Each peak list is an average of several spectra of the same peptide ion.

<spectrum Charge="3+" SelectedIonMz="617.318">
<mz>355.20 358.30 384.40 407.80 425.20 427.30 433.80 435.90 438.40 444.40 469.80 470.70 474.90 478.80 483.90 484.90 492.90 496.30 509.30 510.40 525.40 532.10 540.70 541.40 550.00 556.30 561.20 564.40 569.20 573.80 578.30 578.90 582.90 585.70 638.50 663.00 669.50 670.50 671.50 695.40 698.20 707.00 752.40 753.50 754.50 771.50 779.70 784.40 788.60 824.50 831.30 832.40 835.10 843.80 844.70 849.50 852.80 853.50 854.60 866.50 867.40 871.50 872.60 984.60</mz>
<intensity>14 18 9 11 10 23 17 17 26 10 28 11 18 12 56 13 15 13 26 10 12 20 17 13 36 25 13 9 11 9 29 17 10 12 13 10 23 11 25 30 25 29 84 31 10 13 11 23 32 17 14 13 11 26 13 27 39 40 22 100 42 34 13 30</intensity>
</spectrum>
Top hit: RVAQTLDSINGGEAYQK (0.99)
Calculated monoisotopic mass: 1848.9330 Da
Intensity explained: 61%
Bond coverage: 12 of 16
Source protein: Glutamate--cysteine ligase (gshA, P0A6W9)
Protein positions: 415-431
Residues the ladder does not order: R1-T5
Fragment matches: 427.30 -> a4 or b8-H2O++ | 433.80 -> y8++ | 483.90 -> b9-H2O++ | 492.90 -> b9++ | 509.30 -> y4 | 510.40 -> y4 13C | 550.00 -> b10++ | 556.30 -> b5 | 578.30 -> b11++ | 638.50 -> y5 | 669.50 -> b6 | 670.50 -> b6 13C | 671.50 -> b13++ | 695.40 -> y6 | 707.00 -> b14++ | 752.40 -> y7 | 753.50 -> y7 13C | 784.40 -> b7 | 788.60 -> b15++ | 852.80 -> b16++ | 853.50 -> b8-H2O | 854.60 -> b8-H2O 13C | 866.50 -> y8 | 867.40 -> y8 13C | 871.50 -> b8 | 872.60 -> b8 13C | 984.60 -> b9

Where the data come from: The sample was prepared from Escherichia coli. MS2 fragmentation method: CID. MS2 resolution: low (0.5 m/z tolerance).